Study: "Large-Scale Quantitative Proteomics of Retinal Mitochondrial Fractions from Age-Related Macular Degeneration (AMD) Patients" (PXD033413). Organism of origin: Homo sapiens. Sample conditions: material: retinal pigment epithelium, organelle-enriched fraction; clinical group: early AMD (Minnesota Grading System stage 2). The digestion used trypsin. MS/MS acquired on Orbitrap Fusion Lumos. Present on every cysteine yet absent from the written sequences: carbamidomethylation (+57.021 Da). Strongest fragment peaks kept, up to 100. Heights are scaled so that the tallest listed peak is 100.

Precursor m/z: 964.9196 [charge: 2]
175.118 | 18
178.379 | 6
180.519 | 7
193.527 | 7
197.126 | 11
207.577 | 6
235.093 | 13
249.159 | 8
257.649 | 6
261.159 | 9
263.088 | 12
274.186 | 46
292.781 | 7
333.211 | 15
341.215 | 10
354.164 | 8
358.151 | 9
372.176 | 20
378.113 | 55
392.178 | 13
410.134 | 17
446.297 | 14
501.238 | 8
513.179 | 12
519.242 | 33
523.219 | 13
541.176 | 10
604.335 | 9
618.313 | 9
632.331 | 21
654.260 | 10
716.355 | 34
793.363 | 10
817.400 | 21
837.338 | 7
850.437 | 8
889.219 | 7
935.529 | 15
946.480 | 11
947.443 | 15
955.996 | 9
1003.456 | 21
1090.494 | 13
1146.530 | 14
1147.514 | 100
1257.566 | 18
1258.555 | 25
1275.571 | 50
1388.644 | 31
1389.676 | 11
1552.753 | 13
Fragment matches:
ion	m/z
y11	1147.514
b3	378.113
y12	1275.571
y2	274.186
y6	716.355
y13	1388.644
y12-NH3	1258.555
y7	817.400
y9	1003.456
y12-H2O	1257.566
y1	175.118
internal-MDY	410.134
a2	235.093
internal-DYL	392.178
y10	1090.494
internal-MDYL	523.219
a4	513.179
b2	263.088
b4	541.176
b5	654.260
Candidate: MMDYLQGSGETPQ[+0.9840]TDVR
Probability correct: 0.85
Modifications: deamidation on Q13
Theoretical neutral mass: 1927.8292 Da
Precursor error: -2.3 ppm
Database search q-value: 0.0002
Source protein: Neutral alpha-glucosidase AB (GANAB, Q14697)